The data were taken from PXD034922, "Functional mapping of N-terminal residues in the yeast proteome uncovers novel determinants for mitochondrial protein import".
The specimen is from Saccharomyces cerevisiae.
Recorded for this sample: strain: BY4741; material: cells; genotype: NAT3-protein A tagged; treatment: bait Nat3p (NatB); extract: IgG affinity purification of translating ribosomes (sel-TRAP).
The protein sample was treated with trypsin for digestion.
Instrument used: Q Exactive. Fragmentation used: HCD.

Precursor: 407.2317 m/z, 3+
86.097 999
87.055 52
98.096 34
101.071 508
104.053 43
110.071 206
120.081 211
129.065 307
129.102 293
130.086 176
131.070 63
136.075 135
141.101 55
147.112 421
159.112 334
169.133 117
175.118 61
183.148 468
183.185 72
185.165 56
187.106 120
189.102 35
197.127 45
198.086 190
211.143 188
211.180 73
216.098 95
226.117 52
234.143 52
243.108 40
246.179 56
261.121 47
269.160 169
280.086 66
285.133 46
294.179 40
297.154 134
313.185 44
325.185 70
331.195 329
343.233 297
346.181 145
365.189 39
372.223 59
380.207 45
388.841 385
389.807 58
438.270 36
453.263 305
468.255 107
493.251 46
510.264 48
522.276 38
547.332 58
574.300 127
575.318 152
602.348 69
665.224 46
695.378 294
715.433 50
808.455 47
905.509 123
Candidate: GASVPINLHPSK
Estimated probability: 0.99
Modifications: none
Theoretical neutral mass: 1218.6721 Da
Precursor error: +1.0 ppm
Share of listed intensity explained: 68%
Bond coverage: 9 of 11
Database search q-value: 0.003
Observed mass: 1218.673 Da
Peptide ends: one end was not made by the enzyme
Fragment assignments:
Imm-L/I 86.097
a2 101.071
internal-PI-CO 183.148
y1 147.112
internal-SV-CO 159.112
y3 331.195
b2 129.065
y8^2+ 453.263
y6 695.378
y1-H2O 129.102
Imm-H 110.071
b3-H2O 198.086
internal-PI 211.143
y1-NH3 130.086
b4-H2O 297.154
y8 905.509
internal-SV 187.106
internal-VP-CO 169.133
y4 468.255
b3 216.098
internal-PIN 325.185
y2 234.143
Imm-N 87.055
y4-NH3^2+ 226.117
y7 808.455
internal-VP 197.127
y3-H2O 313.185
internal-NLH 365.189
internal-PINL 438.270